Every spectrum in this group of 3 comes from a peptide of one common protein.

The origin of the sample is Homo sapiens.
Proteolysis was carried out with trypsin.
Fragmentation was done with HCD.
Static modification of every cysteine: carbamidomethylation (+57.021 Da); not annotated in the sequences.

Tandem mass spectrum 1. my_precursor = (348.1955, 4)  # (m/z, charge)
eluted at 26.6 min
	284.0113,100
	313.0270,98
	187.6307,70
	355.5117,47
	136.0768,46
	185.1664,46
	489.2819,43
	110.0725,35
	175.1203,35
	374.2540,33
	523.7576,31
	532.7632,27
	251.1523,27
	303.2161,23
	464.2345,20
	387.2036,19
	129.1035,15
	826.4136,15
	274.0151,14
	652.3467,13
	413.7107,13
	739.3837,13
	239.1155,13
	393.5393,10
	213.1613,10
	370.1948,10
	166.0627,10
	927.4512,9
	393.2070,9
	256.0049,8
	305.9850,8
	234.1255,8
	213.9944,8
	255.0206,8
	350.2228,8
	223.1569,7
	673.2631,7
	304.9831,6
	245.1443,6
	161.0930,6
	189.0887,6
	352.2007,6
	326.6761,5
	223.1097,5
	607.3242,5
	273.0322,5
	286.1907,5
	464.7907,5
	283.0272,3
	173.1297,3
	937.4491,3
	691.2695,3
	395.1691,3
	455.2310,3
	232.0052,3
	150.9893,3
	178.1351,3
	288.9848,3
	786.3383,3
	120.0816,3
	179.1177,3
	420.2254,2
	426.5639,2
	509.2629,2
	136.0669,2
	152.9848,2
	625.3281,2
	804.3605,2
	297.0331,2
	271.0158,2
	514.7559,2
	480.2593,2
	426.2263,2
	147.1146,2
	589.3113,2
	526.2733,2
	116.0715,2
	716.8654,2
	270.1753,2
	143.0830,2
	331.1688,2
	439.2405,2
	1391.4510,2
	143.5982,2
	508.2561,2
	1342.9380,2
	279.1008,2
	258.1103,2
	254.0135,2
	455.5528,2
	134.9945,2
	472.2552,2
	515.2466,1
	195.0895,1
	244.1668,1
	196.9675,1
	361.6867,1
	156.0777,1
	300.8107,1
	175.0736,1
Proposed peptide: LVLHTSSYDAKR (confident)
Assignments: 110.07 -> imm H | 136.08 -> imm Y | 143.60 -> y2-NH3^2 | 161.09 -> TS-CO internal | 175.07 -> SS internal | 175.12 -> y1 | 179.12 -> y3-NH3^2 | 185.17 -> a2 | 187.63 -> y3^2 | 189.09 -> TS internal | 213.16 -> b2 | 223.16 -> LH-CO internal | 239.12 -> HT internal | 245.14 -> y4^2 | 251.15 -> LH internal | 279.10 -> YD internal | 286.19 -> y2-NH3 | 303.22 -> y2 | 326.68 -> y5^2 | 350.22 -> VLH internal | 352.20 -> LHT internal | 355.51 -> y9^3 | 370.19 -> y6^2 | 374.25 -> y3 | 393.21 -> y10^3 | 393.54 -> y10^3 13C | 413.71 -> y7^2 | 426.23 -> y11^3 | 426.56 -> y11^3 13C | 455.23 -> y8-H2O^2 | 464.23 -> y8^2 | 472.26 -> y4-NH3 | 489.28 -> y4 | 523.76 -> y9-H2O^2 | 532.76 -> y9^2 | 589.31 -> y10^2 | 652.35 -> y5 | 739.38 -> y6 | 826.41 -> y7

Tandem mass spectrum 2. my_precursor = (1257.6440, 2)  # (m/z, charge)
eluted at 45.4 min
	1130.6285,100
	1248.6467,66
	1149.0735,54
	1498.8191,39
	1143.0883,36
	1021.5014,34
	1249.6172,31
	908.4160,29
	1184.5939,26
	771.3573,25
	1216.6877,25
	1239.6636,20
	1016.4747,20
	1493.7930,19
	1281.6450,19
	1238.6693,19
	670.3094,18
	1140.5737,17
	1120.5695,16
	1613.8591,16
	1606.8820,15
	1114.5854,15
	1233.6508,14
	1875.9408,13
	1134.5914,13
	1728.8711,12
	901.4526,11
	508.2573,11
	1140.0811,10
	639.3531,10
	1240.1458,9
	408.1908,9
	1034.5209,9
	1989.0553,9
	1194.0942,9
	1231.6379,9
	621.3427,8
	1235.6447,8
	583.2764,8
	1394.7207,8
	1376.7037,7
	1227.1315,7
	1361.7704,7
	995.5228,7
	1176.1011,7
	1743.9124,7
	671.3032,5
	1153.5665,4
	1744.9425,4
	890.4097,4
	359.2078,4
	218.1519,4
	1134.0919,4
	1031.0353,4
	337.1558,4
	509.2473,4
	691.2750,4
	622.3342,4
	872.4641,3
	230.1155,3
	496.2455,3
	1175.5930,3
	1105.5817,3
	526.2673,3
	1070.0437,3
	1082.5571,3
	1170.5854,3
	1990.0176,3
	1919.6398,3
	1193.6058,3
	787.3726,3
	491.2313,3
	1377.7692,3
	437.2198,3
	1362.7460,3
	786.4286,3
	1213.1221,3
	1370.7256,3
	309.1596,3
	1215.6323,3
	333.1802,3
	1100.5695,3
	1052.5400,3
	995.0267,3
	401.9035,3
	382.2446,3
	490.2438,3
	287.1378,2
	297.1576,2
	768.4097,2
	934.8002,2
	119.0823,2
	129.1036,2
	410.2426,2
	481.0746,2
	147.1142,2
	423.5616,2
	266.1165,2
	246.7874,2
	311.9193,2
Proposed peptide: TQGPAALFDDHKLVLHTSSYDAK (confident)
Assignments: 129.10 -> y1-H2O | 147.11 -> y1 | 218.15 -> y2 | 230.12 -> b2 | 287.14 -> b3 | 297.16 -> GPAA internal | 333.18 -> y3 | 437.22 -> b5-H2O | 496.25 -> y4 | 508.26 -> b6-H2O | 509.25 -> b6-NH3 | 526.27 -> b6 | 583.28 -> y5 | 621.34 -> b7-H2O | 622.33 -> b7-NH3 | 639.35 -> b7 | 670.31 -> y6 | 768.41 -> b8-H2O | 771.36 -> y7 | 786.43 -> b8 | 872.46 -> b16^2 | 890.41 -> y8-H2O | 901.45 -> b9 | 908.42 -> y8 | 995.03 -> y17^2 | 1016.47 -> b10 | 1021.50 -> y9 | 1082.56 -> b20-H2O^2 | 1105.58 -> y20-H2O^2 | 1114.59 -> y20^2 | 1120.57 -> y10 | 1134.09 -> y21-H2O^2 | 1134.59 -> y21-NH3^2 | 1140.08 -> b21-H2O^2 | 1140.57 -> b21-NH3^2 | 1143.09 -> y21^2 | 1149.07 -> b21^2 | 1175.59 -> b22-H2O^2 | 1176.10 -> b22-H2O^2 13C | 1184.59 -> b22^2 | 1215.63 -> y11-H2O | 1233.65 -> y11 | 1248.65 -> precursor-H2O^2 | 1281.65 -> b12 | 1361.77 -> y12 | 1376.70 -> b13-H2O | 1394.72 -> b13 | 1493.79 -> b14 | 1498.82 -> y13 | 1606.88 -> b15 | 1613.86 -> y14 | 1728.87 -> y15 | 1743.91 -> b16 | 1875.94 -> y16 | 1989.06 -> y17

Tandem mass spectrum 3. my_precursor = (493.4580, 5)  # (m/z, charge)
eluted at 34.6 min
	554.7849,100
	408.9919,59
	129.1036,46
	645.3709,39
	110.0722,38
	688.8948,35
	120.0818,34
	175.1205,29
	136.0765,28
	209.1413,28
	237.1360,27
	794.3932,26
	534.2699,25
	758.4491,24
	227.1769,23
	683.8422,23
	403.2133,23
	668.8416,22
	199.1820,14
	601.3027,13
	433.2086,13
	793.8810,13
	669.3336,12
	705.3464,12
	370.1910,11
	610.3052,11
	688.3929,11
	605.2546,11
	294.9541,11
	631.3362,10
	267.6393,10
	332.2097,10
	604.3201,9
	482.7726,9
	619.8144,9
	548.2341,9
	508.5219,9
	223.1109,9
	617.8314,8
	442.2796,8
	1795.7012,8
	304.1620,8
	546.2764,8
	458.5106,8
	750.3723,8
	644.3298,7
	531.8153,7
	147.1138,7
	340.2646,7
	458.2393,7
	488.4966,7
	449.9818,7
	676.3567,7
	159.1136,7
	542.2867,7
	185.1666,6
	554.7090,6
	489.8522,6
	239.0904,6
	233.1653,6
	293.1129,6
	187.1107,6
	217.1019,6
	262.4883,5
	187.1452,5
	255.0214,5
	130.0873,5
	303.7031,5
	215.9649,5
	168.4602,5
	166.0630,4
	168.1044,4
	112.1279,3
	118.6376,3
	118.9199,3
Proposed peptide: HVLGQDKVSYEVPRLHGDEER (confident)
Assignments: 110.07 -> imm H | 136.08 -> imm Y | 159.11 -> VS-CO internal | 175.12 -> y1 | 187.11 -> VS internal | 209.14 -> a2 | 217.10 -> y3^2 | 237.14 -> b2 | 293.11 -> YE internal | 304.16 -> y2 | 332.21 -> b3-H2O | 370.19 -> y9^3 | 403.21 -> y10^3 | 433.21 -> y3 | 482.77 -> b9^2 | 489.85 -> precursor-H2O^5 | 546.28 -> y9-NH3^2 | 548.23 -> y4 | 554.78 -> y9^2 | 604.32 -> y10^2 | 605.25 -> y5 | 619.81 -> b11-H2O^2 | 668.84 -> y11^2 | 669.33 -> b12-H2O^2 | 676.36 -> PRLHGD internal | 705.35 -> y18^3 | 750.37 -> y12^2 | 793.88 -> y13^2

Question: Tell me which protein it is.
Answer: Protein-arginine deiminase type-3 (PADI3, Q9ULW8).

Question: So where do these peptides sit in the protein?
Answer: TQGPAALFDDHKLVLHTSSYDAK (187-209), LVLHTSSYDAKR (199-210), HVLGQDKVSYEVPRLHGDEER (228-248).

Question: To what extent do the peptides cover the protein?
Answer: Covered: 45 of 664 residues = 7%.